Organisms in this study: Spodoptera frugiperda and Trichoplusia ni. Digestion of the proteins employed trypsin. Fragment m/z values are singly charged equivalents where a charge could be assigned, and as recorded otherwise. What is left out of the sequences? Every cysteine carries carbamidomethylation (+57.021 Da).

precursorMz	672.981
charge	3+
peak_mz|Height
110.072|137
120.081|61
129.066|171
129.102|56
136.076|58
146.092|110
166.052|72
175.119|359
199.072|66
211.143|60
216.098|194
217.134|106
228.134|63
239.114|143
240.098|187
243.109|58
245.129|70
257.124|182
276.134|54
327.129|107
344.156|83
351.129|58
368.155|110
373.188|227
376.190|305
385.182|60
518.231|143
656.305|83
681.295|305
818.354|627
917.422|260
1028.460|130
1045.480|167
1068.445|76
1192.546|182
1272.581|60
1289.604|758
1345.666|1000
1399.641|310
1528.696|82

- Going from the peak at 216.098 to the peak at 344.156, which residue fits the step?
  The gap amounts to 128.058; the matching residue is glutamine (Q) at residue mass 128.059.

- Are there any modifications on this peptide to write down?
  No modifications to list.

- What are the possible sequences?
  TNQQQQPFQVHYNNDR (confidence 0.99)

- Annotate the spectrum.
  H immonium 110.072 | F immonium 120.081 | Y immonium 136.076 | y1 175.119 | b2-17 199.072 | b2 216.098 | internal-PF-28 217.134 | internal-QV 228.134 | internal-NQ 243.109 | internal-PF 245.129 | internal-QQ 257.124 | internal-FQ 276.134 | b3-17 327.129 | b3 344.156 | internal-QPF 373.188 | internal-QQQ 385.182 | y4 518.231 | y5 681.295 | y6 818.354 | y7 917.422 | y8-17 1028.460 | y8 1045.480 | y9 1192.546 | y10-17 1272.581 | y10 1289.604 | y11-18 1399.641 | y12-17 1528.696

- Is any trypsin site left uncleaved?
  No.

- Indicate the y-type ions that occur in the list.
  y1, y4, y5, y6, y7, y8, y9 and y10.

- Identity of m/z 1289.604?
  m/z 1289.604: y10, the last 10 residues (PFQVHYNNDR), charge 1+.